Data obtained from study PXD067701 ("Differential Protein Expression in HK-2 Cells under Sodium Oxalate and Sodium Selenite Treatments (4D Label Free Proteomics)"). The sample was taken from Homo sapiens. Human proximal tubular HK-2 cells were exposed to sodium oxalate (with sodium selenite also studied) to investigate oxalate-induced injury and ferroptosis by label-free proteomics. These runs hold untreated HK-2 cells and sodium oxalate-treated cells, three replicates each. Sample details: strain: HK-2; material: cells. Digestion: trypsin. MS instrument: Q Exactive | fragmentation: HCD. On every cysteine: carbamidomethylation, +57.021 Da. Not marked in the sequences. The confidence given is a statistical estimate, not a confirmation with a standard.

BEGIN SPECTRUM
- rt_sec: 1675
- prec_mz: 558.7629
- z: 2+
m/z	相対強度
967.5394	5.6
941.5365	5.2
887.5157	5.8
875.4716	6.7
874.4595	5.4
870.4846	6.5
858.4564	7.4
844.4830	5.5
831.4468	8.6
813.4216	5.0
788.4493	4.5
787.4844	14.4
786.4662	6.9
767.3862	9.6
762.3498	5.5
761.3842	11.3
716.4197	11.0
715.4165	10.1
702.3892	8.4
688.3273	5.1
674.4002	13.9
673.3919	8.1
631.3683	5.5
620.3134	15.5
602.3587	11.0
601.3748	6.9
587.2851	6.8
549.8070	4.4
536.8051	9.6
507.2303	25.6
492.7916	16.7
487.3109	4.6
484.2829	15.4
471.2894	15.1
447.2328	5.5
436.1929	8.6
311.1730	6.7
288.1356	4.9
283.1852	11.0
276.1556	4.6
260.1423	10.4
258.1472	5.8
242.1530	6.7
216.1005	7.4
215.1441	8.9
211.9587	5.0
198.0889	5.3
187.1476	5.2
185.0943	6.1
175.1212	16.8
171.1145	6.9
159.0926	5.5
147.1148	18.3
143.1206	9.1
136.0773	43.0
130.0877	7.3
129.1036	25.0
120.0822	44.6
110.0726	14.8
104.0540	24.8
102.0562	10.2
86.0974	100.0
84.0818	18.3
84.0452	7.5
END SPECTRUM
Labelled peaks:
m/z 84.05: E-H2O immonium
m/z 84.08: K-NH3 immonium
m/z 86.10: L/I immonium
m/z 102.06: a1
m/z 120.08: F immonium
m/z 129.10: y1-H2O
m/z 130.09: y1-NH3
m/z 136.08: Y immonium
m/z 147.11: y1
m/z 258.15: y2-H2O
m/z 276.16: y2
m/z 436.19: y3
m/z 507.23: y4
m/z 620.31: y5
m/z 767.39: y6
Top candidate: EGYFLACEK 99%
Elemental formula: C50H73N11O16S
Theoretical neutral mass: 1115.4957 Da
Mass error: +13.9 ppm
Bond coverage: 6 of 8
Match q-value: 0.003
From protein: Interleukin-18 (IL18, Q14116)
Protein positions: 157-165
Neutral mass: 1115.511 Da
Residues whose order the peaks leave open: E1-Y3